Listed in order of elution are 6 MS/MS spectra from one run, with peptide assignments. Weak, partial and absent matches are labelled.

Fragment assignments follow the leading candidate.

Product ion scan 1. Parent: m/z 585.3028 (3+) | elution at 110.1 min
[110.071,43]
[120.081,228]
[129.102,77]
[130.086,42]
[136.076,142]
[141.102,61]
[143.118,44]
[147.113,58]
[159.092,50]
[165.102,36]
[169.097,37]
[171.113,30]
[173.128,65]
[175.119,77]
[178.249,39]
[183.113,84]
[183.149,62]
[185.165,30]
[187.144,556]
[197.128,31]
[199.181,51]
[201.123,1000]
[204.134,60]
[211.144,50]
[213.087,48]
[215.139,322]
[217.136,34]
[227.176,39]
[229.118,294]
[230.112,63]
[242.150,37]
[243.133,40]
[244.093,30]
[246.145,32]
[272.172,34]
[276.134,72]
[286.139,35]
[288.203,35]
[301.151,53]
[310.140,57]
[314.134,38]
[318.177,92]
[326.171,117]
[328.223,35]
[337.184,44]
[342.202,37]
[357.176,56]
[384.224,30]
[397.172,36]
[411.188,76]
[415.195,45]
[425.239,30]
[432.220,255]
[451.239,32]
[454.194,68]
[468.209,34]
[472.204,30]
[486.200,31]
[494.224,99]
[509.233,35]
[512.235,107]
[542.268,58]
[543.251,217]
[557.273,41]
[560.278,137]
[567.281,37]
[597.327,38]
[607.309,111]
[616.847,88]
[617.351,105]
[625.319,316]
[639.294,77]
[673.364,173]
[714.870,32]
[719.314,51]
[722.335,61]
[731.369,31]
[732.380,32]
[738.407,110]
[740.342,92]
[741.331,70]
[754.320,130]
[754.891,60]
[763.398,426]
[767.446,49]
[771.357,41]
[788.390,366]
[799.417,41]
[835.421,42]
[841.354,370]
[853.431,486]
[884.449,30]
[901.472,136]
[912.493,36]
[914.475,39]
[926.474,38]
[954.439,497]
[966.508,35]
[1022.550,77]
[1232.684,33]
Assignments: none made
Ranking: no peptide assigned

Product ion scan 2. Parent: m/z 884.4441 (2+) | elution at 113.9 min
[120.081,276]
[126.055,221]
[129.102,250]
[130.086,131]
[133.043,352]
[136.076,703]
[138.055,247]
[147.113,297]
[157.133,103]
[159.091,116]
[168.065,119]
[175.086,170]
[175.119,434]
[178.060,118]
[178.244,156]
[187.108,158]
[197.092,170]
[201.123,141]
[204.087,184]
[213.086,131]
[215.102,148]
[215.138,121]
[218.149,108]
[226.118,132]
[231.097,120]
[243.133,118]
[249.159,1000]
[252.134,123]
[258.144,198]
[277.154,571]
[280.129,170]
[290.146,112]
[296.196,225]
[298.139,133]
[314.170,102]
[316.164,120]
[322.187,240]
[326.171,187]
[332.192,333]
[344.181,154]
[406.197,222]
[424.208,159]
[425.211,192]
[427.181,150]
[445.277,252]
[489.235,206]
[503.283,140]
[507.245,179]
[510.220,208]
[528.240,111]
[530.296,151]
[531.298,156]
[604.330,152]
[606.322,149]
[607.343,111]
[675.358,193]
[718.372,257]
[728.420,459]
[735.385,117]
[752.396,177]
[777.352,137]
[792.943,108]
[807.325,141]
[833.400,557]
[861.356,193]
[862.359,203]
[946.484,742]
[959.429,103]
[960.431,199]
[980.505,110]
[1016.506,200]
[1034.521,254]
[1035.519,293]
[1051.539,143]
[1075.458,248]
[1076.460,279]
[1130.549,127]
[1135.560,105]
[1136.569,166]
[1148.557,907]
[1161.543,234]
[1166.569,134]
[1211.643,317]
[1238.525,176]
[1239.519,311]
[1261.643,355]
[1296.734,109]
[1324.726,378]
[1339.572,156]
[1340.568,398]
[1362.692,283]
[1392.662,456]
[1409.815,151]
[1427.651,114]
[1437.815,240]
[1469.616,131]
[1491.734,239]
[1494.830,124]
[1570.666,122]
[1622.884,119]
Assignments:
m/z 147.11: y1 +K
m/z 503.28: y4 +NLE
m/z 604.33: y5 +T
m/z 718.37: y6 +N
m/z 833.40: y7 +D
m/z 946.48: y8 +L
m/z 1148.56: y9 +W(+15.99)
m/z 1261.64: y10 +L
m/z 1362.69: y11 +T
m/z 1491.73: y12 +E
m/z 277.15: b2 +YL
m/z 406.20: b3 +E
m/z 507.25: b4 +T
m/z 129.10: y1-H2O
m/z 130.09: y1-NH3
m/z 258.14: y2-H2O
m/z 1130.55: y9-H2O
m/z 489.24: b4-H2O
m/z 249.16: a2
m/z 326.17: internal LET-H2O
m/z 344.18: internal LET
m/z 530.30: internal TLW(+15.99)L
m/z 136.08: imm. Y
m/z 159.09: imm. W
Ranking:
* YLETLW(+15.99)LDNTNLEK: fairly high, 90%
Formula: C80H122N18O27 | Precursor mass error: +0.5 ppm | Matched intensity: 36% | Bond coverage: 10 of 13 | Species: Homo sapiens

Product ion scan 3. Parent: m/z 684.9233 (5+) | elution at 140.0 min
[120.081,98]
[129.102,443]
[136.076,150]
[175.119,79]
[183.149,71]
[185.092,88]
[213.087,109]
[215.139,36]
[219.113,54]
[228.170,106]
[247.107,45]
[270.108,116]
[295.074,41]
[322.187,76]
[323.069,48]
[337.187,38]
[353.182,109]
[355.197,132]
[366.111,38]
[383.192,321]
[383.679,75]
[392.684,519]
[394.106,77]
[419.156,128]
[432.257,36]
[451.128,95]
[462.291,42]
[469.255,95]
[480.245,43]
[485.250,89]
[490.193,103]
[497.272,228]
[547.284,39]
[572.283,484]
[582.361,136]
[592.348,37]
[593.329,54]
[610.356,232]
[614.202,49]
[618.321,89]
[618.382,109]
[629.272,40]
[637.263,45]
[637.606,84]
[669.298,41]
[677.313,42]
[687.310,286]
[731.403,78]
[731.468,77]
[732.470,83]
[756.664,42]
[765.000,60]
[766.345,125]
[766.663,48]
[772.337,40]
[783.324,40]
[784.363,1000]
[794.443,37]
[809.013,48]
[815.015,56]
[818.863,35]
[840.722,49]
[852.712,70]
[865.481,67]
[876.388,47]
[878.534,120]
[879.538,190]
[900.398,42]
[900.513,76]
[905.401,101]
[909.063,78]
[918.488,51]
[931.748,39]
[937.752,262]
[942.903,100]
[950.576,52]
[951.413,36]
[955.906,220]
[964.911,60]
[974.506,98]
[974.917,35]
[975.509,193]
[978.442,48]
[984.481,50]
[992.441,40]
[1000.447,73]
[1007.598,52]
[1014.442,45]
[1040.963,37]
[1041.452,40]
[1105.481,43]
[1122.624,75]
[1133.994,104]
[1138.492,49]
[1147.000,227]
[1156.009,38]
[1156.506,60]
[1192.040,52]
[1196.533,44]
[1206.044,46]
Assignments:
m/z 175.12: y1 +R
m/z 322.19: y2 +F
m/z 485.25: y3 +Y
m/z 572.28: y4 +S
m/z 687.31: y5 +D
m/z 784.36: y6 +P
m/z 392.68: y6^2
m/z 984.48: y8 +TV
m/z 637.26: y15^3
m/z 815.02: y19^3
m/z 852.71: y20^3 +L
m/z 876.39: y21^3 +A
m/z 905.40: y22^3 +S
m/z 937.75: y23^3 +P
m/z 228.17: b2 +KV
m/z 497.27: b5 +PDG
m/z 610.36: b6 +L
m/z 794.44: b8 +PS
m/z 865.48: b9 +A
m/z 669.30: y5-H2O
m/z 766.35: y6-H2O
m/z 383.68: y6-H2O^2
m/z 480.25: b5-NH3
m/z 592.35: b6-H2O
m/z 593.33: b6-NH3
m/z 582.36: a6
m/z 185.09: internal PS
m/z 213.09: internal PD
m/z 270.11: internal PDG
m/z 355.20: internal GLPS
m/z 383.19: internal PDGL
m/z 120.08: imm. F
m/z 136.08: imm. Y
Ranking:
* KVPDGLPSALEQLYMEHNNVYTVPDSYFR with a potassium ion in place of a proton (+37.956 Da); the site is not settled: fairly high, 90%
Species: Homo sapiens

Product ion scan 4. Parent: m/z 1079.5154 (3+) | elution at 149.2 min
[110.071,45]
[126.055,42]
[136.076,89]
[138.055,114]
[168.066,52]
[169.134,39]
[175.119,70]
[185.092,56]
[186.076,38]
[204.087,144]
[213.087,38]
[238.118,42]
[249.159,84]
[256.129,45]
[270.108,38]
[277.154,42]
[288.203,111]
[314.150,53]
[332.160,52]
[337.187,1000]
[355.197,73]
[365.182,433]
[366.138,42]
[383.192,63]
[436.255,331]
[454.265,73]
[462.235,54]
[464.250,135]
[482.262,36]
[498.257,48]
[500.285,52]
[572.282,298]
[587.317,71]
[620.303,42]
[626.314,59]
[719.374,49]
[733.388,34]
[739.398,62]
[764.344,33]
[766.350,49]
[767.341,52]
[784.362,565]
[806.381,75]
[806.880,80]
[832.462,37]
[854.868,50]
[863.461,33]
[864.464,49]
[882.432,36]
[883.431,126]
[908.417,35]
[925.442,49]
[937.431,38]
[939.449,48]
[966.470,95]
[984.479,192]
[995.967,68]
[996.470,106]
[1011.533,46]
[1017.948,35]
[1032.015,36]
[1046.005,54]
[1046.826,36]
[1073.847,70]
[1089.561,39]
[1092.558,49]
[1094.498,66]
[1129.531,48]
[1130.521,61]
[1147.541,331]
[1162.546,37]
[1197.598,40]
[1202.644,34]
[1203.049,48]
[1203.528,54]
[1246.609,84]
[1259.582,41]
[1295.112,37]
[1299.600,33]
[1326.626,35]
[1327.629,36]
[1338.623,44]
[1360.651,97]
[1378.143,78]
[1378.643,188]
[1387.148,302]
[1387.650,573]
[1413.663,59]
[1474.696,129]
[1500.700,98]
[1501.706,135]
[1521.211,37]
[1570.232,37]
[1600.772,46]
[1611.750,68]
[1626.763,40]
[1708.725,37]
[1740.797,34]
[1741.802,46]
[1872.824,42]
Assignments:
m/z 175.12: y1 +R
m/z 572.28: y4 +SYF
m/z 784.36: y6 +PD
m/z 883.43: y7 +V
m/z 984.48: y8 +T
m/z 1147.54: y9 +Y
m/z 1246.61: y10 +V
m/z 1360.65: y11 +N
m/z 1474.70: y12 +N
m/z 1611.75: y13 +H
m/z 806.38: y13^2
m/z 1740.80: y14 +E
m/z 1017.95: y16^2 +YM
m/z 1203.05: y19^2 +EQL
m/z 1259.58: y20^2 +L
m/z 1295.11: y21^2 +A
m/z 1338.62: y22^2 +S
m/z 1387.15: y23^2 +P
m/z 464.25: b5
m/z 719.37: b8 +PSA
m/z 832.46: b9 +L
m/z 1089.56: b11 +EQ
m/z 1202.64: b12 +L
m/z 995.97: b18^2
m/z 766.35: y6-H2O
m/z 767.34: y6-NH3
m/z 966.47: y8-H2O
m/z 1129.53: y9-H2O
m/z 1130.52: y9-NH3
m/z 1378.14: y23-H2O^2
m/z 1378.64: y23-NH3^2
m/z 169.13: a2
m/z 436.26: a5
m/z 1073.85: precursor-NH3^3
m/z 238.12: internal PSA-H2O
m/z 256.13: internal PSA
m/z 355.20: internal GLPS
m/z 365.18: internal PD(-18.01)GL
m/z 462.24: internal PD(-18.01)GLP
m/z 498.26: internal PSALE
m/z 626.31: internal PSALEQ
m/z 110.07: imm. H
m/z 136.08: imm. Y
m/z 806.88: y13^2+i
m/z 996.47: b18^2+i
m/z 1387.65: y23^2+i
m/z 1741.80: y14+i
Ranking:
* VPD(-18.01)GLPSALEQLYMEHNNVYTVPDSYFR: medium, 80%

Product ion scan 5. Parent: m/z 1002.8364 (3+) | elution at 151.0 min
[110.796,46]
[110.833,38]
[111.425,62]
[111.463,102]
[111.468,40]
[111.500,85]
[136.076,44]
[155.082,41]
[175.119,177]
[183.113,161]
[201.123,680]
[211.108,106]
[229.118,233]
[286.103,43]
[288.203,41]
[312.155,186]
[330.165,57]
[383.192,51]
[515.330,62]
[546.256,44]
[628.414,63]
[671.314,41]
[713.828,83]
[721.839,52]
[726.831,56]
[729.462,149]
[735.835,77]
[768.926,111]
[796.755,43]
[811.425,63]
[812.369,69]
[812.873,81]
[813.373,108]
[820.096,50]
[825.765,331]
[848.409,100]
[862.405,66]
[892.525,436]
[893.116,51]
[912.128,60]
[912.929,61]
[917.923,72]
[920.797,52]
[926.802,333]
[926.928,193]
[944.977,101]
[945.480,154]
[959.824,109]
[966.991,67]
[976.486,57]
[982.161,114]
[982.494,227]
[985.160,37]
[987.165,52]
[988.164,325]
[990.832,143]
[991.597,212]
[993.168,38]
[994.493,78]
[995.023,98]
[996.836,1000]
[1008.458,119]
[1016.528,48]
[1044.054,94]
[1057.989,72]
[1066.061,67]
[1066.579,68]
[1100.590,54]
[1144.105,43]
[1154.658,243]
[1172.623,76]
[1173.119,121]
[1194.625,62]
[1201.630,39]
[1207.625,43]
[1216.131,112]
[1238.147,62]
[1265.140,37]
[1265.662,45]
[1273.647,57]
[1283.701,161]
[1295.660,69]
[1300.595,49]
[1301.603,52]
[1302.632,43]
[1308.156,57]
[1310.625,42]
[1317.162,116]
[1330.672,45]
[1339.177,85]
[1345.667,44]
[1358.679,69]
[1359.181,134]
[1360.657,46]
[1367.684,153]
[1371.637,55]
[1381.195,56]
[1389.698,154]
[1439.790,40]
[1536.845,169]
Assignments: none made
Ranking: none found

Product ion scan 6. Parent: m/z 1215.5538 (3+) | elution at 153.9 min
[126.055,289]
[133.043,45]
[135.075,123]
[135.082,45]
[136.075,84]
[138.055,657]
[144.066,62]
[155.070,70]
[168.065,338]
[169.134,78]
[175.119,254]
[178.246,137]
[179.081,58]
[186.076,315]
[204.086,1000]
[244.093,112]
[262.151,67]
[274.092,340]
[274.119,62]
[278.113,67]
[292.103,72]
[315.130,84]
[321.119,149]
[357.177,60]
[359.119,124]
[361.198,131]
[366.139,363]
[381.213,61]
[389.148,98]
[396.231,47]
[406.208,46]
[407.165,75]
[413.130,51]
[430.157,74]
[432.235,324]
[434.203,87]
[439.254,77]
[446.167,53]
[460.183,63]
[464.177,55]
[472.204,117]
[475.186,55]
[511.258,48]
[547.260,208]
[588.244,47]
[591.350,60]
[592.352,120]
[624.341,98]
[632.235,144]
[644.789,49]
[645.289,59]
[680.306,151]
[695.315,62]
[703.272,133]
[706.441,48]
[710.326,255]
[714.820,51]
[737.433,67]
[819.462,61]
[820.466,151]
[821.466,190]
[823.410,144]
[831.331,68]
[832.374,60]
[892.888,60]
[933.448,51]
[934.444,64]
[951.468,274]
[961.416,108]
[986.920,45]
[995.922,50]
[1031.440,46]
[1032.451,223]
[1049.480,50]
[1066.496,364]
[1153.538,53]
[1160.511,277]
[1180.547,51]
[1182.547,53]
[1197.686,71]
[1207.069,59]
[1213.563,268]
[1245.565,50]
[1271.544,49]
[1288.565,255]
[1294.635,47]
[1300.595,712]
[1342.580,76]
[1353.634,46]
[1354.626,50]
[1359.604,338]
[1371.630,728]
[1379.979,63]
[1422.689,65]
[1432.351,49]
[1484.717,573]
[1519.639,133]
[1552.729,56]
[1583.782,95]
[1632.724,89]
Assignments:
m/z 175.12: y1 +R
m/z 361.20: y2 +W
m/z 432.24: y3 +A
m/z 547.26: y4 +D
m/z 710.33: y5 +Y
m/z 823.41: y6 +L
m/z 951.47: y7 +Q
m/z 1066.50: y8 +D
m/z 1213.56: y9 +F
m/z 1300.60: y10 +S
m/z 1371.63: y11 +A
m/z 1484.72: y12 +I
m/z 1583.78: y13 +V
m/z 321.12: b2 +(+43.01)-YN
m/z 434.20: b3 +L
m/z 695.32: b5 +NF
m/z 832.37: b6 +H
m/z 961.42: b7 +E
m/z 1032.45: b8 +A
m/z 1160.51: b9 +Q
m/z 1288.57: b10 +Q
m/z 644.79: b10^2
m/z 1359.60: b11 +A
m/z 680.31: b11^2
m/z 1519.64: b12 +C(+57.02)
m/z 1632.72: b13 +L
m/z 995.92: b16^2 +DQD
m/z 1031.44: b17^2 +A
m/z 933.45: y7-H2O
m/z 934.44: y7-NH3
m/z 472.20: b7-H2O^2
m/z 1271.54: b10-NH3
m/z 1342.58: b11-NH3
m/z 986.92: b16-H2O^2
m/z 179.08: a1
m/z 406.21: a3
m/z 244.09: internal DQ
m/z 315.13: internal QDA
m/z 357.18: internal LDQ
m/z 359.12: internal DQD
m/z 389.15: internal C(+57.02)LD
m/z 430.16: internal DQDA
m/z 460.18: internal AC(+57.02)LD
m/z 133.04: imm. C(cam)
m/z 136.08: imm. Y
m/z 645.29: b10^2+i
Ranking:
* (+43.01)-YNLNFHEAQQAC(+57.02)LDQDAVIASFDQLYDAWR: low, 50%

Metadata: The material is from Homo sapiens. Conditions of this sample: material: intervertebral disc; extract: 4M guanidine hydrochloride extract, tryptic peptides; fraction: high pH reversed-phase fraction 2. The proteins were cleaved with trypsin. The instrument was Orbitrap Fusion Lumos, and the fragmentation method was HCD.